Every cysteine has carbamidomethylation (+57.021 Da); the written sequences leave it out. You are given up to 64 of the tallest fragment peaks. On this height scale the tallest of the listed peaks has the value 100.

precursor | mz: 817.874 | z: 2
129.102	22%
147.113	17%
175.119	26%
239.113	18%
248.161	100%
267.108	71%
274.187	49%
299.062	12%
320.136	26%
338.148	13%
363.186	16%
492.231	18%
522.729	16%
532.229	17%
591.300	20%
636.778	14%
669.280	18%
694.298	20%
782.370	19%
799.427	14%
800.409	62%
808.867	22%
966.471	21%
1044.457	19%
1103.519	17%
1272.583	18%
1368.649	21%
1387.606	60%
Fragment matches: 129.102 is y1-H2O | 147.113 is y1 | 239.113 is a2 | 248.161 is y2 | 267.108 is b2 | 320.136 is b3-H2O | 338.148 is b3 | 363.186 is y3 | 492.231 is y4 | 522.729 is b9(2+) | 532.229 is b5 | 591.300 is y5 | 636.778 is b11(2+) | 669.280 is b6 | 694.298 is b12(2+) | 782.370 is b7 | 808.867 is parent-H2O(2+) | 966.471 is y8 | 1044.457 is b9 | 1103.519 is y9 | 1272.583 is b11 | 1368.649 is y12 | 1387.606 is b12
Assignment: HEAGHHLMMVEDTK (99%)
Mods: none | Monoisotopic mass: 1633.7341 Da | Bonds covered: 10 of 13 | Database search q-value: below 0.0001 | Protein: Iron-containing redox enzyme family protein (MXAN_3534, Q1D6J5) | Residues: 89-102 | Protein's organism: Myxococcus xanthus | Measured neutral mass: 1633.733 Da | Order not shown by the fragments: H1-E2, G4-H5

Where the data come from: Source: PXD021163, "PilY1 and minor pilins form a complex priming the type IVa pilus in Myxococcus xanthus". Source species: Myxococcus xanthus DK 1622. Sample conditions: strain: DK1622 derivative. The protease used was trypsin. The instrument was Q Exactive.